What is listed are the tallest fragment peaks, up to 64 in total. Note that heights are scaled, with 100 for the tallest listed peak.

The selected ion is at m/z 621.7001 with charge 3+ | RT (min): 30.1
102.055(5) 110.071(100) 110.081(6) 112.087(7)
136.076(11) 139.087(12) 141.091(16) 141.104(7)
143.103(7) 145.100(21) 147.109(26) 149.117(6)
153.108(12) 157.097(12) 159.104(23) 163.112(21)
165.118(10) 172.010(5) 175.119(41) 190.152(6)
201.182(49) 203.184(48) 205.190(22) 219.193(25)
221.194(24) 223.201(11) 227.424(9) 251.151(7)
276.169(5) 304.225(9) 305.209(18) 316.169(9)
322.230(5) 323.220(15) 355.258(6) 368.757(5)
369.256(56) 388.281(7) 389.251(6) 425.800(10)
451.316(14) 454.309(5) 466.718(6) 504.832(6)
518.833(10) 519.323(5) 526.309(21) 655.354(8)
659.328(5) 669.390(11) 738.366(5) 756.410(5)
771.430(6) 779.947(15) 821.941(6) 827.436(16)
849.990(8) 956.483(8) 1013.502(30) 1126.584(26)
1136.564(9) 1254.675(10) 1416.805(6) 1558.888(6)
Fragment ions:
102.06	imm(E)
110.07	imm(H)
112.09	imm(R-NH3)
175.12	y1
276.17	y2
369.26	b1^2
389.25	y3
425.80	b2^2
454.31	b3^2
518.83	b4^2
526.31	y4
655.35	y5
669.39	b7^2
756.41	y6
827.44	y7
956.48	y8
1013.50	y9
1126.58	y10
Call: (itraq8)-K(itraq8)IGEATEHLTR - confident
Modifications: an iTRAQ 8-plex tag on the N-terminus and an iTRAQ 8-plex tag on K1; Molecular formula: C67[13C]14H139N23[15N]2O24; Calculated mass: 1862.0835 Da; Precursor mass error: -2.7 ppm; Bonds covered: 10 of 10; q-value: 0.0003

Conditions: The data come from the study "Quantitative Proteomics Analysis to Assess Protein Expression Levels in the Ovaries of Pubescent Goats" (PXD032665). The sample comes from Capra hircus. Sample conditions: strain: Anhui white goat; material: ovary; itraq mix: prepubertal and pubertal ovaries. Cleavage enzyme: trypsin. Measured on Q Exactive HF.